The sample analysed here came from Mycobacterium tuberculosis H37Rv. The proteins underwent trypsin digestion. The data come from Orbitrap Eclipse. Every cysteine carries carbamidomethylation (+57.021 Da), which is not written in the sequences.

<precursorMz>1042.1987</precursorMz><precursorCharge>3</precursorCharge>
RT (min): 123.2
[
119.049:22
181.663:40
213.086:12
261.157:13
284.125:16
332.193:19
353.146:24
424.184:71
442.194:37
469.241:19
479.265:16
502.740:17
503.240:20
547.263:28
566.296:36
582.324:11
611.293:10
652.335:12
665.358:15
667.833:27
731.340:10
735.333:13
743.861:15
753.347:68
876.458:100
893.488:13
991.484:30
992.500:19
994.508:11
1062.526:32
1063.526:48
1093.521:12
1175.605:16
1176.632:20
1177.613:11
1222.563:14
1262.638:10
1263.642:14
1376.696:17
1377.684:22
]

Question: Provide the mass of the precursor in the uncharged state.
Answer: From (m/z − 1.00728) × 3 we get 3123.574 Da.

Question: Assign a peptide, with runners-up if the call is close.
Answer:
- DPASAPDVPTAAQLTSLLNSLADPNVSFANK [99%]

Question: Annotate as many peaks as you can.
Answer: 213.09 is b2 | 261.16 is y2 | 284.13 is b3 | 332.19 is y3 | 353.15 is b4-H2O | 424.18 is b5-H2O | 442.19 is b5 | 469.24 is int. PTAAQ | 479.27 is y4 | 566.30 is y5 | 582.32 is int. PTAAQL | 665.36 is y6 | 735.33 is b8-H2O | 753.35 is b8 | 876.46 is y8 | 991.48 is y9 | 1062.53 is y10 | 1093.52 is b12 | 1175.61 is y11 | 1177.61 is y23-H2O^2 | 1262.64 is y12 | 1263.64 is y12 13C | 1376.70 is y13

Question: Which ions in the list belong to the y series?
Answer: y2, y3, y4, y5, y6, y8, y9, y10, y11, y12 and y13.

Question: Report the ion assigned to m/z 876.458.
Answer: That's y8 at m/z 876.458, in other words the last 8 residues (PNVSFANK), charge 1+.